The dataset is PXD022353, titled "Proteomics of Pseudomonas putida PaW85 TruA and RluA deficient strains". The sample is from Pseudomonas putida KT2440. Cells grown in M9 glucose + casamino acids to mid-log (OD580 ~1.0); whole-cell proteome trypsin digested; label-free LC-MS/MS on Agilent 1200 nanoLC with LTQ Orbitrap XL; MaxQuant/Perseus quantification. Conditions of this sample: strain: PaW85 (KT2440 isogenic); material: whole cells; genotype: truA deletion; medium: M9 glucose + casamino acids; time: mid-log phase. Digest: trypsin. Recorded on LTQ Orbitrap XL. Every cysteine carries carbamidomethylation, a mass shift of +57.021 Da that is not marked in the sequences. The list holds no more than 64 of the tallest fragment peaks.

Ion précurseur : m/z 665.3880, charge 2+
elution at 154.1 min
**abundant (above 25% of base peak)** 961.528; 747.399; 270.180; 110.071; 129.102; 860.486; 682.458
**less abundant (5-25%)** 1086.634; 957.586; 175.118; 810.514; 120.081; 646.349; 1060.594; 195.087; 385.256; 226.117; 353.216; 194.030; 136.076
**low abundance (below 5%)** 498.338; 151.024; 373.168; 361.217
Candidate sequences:
1. VGLVTITAVDVSR (99%)
Modified residues: none
Elemental formula: C58H104N16O19
Bond coverage: 7 of 12
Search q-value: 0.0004
From protein: Ribosome-binding factor A (rbfA, Q88DV8)
Protein positions: 32-44
Organism: Pseudomonas putida
Observed mass: 1328.761 Da
Residues the ladder does not order: V1-L3, A8-D10, V11-S12
Peaks accounted for:
  175.118 y1
  361.217 y3
  646.349 y6
  747.399 y7
  860.486 y8
  961.528 y9
  1060.594 y10
  270.180 b3
  129.102 a2